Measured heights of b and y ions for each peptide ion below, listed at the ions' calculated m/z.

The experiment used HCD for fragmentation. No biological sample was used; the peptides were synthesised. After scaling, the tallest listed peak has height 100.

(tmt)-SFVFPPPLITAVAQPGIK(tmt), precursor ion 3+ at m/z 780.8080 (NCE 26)
322.221	8	y4(2+)
376.276	11	y1
489.360	3	y2
546.381	5	y3
557.345	2	y9(2+)
563.339	2	b3
643.434	100	y4
710.407	32	b4
771.493	14	y5
807.460	6	b5
842.530	20	y6
941.598	7	y7
1113.683	3	y9
1114.650	7	b8
1227.734	4	b9

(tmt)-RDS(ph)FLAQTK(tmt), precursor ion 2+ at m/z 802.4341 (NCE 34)
376.276	90	y1
386.271	74	b1
477.323	61	y2
501.298	100	b2
605.382	49	y3
676.419	67	y4
789.503	28	y5
928.449	8	b5
936.572	51	y6
1103.570	28	y7

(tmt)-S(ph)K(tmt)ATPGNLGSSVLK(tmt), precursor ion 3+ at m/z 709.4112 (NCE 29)
376.276	100	y1
377.717	10	b2(2+)
397.169	14	b1
413.235	26	b3(2+)
463.759	38	b4(2+)
489.360	78	y2
512.286	7	b5(2+)
540.796	15	b6(2+)
588.428	31	y3
597.818	31	b7(2+)
600.861	44	y10(2+)
654.360	60	b8(2+)
675.460	41	y4
682.871	24	b9(2+)
726.387	15	b10(2+)
762.492	35	y5
819.514	67	y6
865.532	14	y13(2+)
875.979	11	b13(2+)
932.598	14	y7
1200.715	46	y10

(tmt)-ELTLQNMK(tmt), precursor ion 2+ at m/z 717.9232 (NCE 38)
359.213	100	b1
376.276	57	y1
472.297	57	b2
507.316	35	y2
573.345	68	b3
621.359	47	y3
686.429	50	b4
749.418	38	y4
814.487	38	b5
862.502	22	y5
928.530	25	b6
963.549	25	y6
1059.571	11	b7
1076.634	19	y7

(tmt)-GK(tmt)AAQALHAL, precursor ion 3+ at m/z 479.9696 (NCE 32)
132.102	2	y1
203.139	4	y2
340.198	7	y3
393.766	3	b4(2+)
457.795	15	b5(2+)
493.313	64	b6(2+)
549.855	100	b7(2+)
618.385	3	b8(2+)